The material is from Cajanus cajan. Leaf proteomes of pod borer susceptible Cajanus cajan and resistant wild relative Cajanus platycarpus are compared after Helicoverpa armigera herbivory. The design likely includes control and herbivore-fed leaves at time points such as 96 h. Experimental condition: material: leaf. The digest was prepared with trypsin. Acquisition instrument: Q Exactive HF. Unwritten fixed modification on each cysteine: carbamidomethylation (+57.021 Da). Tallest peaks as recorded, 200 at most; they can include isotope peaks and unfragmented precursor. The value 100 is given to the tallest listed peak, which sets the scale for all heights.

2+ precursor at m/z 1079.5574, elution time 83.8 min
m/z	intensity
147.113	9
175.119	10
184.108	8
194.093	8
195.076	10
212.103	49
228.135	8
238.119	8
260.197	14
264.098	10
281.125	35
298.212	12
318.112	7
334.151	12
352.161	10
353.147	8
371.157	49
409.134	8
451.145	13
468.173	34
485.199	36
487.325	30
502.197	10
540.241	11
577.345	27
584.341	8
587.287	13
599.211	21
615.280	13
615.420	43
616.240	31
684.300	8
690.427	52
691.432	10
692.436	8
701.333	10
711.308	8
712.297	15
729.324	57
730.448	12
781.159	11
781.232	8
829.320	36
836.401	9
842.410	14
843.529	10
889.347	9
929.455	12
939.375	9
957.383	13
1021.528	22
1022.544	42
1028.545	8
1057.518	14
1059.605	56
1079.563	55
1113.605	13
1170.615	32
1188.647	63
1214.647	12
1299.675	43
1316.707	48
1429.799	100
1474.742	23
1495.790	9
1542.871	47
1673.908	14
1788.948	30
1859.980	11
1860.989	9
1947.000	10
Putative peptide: NPSADMLLQESELDKNILK - tentative, 50%; NPSADMLLQESELDKNLIK - tentative, 50%
Fragment ions (first sequence): y_1+ at 147.113, a_2+ at 184.108, b_2-H2O+ at 194.093, b_2-NH3+ at 195.076, b_2+ at 212.103, int NI at 228.135, y_2+ at 260.197, b_3-H2O+ at 281.125, int ADM at 318.112, b_4-H2O+ at 352.161, b_4-NH3+ at 353.147, int PSAD at 371.157, b_5-NH3+ at 468.173, b_5+ at 485.199, y_4+ at 487.325, int PSADM at 502.197, b_6-NH3+ at 599.211, int PSADML at 615.280, y_5+ at 615.420, b_6+ at 616.240, a_7+ at 701.333, b_7-H2O+ at 711.308, b_7-NH3+ at 712.297, b_7+ at 729.324, y_6+ at 730.448, b_15++ at 836.401, b_8+ at 842.410, y_7+ at 843.529, y_18++ at 1022.544, y_9+ at 1059.605, p++ at 1079.563, y_10+ at 1188.647, y_11-NH3+ at 1299.675, y_11+ at 1316.707, y_12+ at 1429.799, y_13+ at 1542.871, y_14+ at 1673.908, y_15+ at 1788.948, y_16+ at 1859.980, y_16+ isotope at 1860.989, y_17+ at 1947.000